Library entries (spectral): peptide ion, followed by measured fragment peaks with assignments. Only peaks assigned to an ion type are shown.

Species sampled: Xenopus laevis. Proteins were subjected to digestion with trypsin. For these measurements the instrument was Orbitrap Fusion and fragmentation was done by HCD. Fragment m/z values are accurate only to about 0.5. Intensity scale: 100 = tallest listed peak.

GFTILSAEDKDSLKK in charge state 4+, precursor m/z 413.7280
(120.20,66) (imm F)
(129.06,97) (y1-H2O)
(147.04,44) (y1)
(177.09,79) (a2)
(187.14,100) (b2-H2O)
(288.07,14) (b3-H2O)
(306.11,13) (b3)
(417.07,14) (y7++)
(517.14,18) (y9++)
(560.78,28) (y10++)
(590.27,20) (y5)
(601.27,40) (b6-H2O)
(617.32,21) (y11++)
(816.40,5) (y7-NH3)
(833.35,8) (y7)
(834.54,5) (y7 isotope)
(962.46,9) (y8)
(963.40,5) (y8 isotope)
(1120.53,8) (y10)
(1121.52,5) (y10 isotope)
ID confidence: 0.99

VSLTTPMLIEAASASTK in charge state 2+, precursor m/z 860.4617
(129.05,30) (y1-H2O)
(147.04,10) (y1)
(383.17,18) (b4-H2O)
(401.00,10) (b4)
(484.18,21) (b5-H2O)
(493.22,14) (y5)
(564.25,13) (y6)
(635.31,13) (y7)
(764.27,22) (y8)
(877.36,22) (y9)
(990.42,14) (y10)
(1085.36,13) (b10)
(1121.48,9) (y11)
(1218.46,100) (y12)
(1319.53,22) (y13)
(1320.54,14) (y13 isotope)
(1420.61,15) (y14)
(1421.58,10) (y14 isotope)
ID confidence: 0.99

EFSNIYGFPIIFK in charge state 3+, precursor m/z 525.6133
(120.19,20) (imm F)
(136.01,100) (imm Y)
(147.12,11) (y1)
(249.11,9) (a2)
(259.06,8) (b2-H2O)
(294.13,20) (y2)
(309.26,21) (y5++)
(346.14,5) (b3-H2O)
(397.03,6) (b7-H2O++)
(407.19,18) (y3)
(460.10,15) (b4-H2O)
(478.12,8) (b4)
(520.35,6) (y4)
(528.18,11) (b9++)
(573.16,17) (b5-H2O)
(591.19,11) (b5)
(617.31,42) (y5)
(618.33,16) (y5 isotope)
(764.42,3) (y6)
(765.37,2) (y6 isotope)
(794.18,3) (b7-NH3)
(811.37,2) (b7)
(821.39,21) (y7)
(822.37,15) (y7 isotope)
(984.47,5) (y8)
(985.45,4) (y8 isotope)
ID confidence: 0.99

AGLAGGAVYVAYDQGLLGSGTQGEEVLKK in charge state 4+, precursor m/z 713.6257
(129.07,74) (b2)
(136.10,100) (imm Y)
(147.07,35) (y1)
(242.12,33) (b3)
(275.12,25) (y2)
(313.21,21) (b4)
(388.25,16) (y3)
(487.09,18) (y14+++ or y4)
(588.26,19) (y11++)
(616.51,25) (y5)
(673.25,38) (y13++)
(758.30,52) (y15++)
(961.46,30) (y18++ or b21++)
(1046.46,19) (y20++)
(1157.68,13) (y11-H2O)
(1232.55,39) (y12 or b26++)
ID confidence: 0.99

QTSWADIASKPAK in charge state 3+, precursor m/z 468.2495
(129.14,100) (y1-H2O)
(147.09,45) (y1)
(159.11,49) (imm W)
(201.09,30) (y2-NH3 or y6+++)
(300.13,20) (b3-NH3)
(315.25,66) (y3)
(357.62,32) (y7++)
(450.37,40) (y9++)
(530.23,78) (y5)
(531.25,22) (y5 isotope)
(601.19,64) (y6)
(714.35,15) (y7)
(829.42,12) (y8)
(855.40,6) (b8-H2O)
(900.39,9) (y9)
(901.52,6) (y9 isotope)
ID confidence: 0.99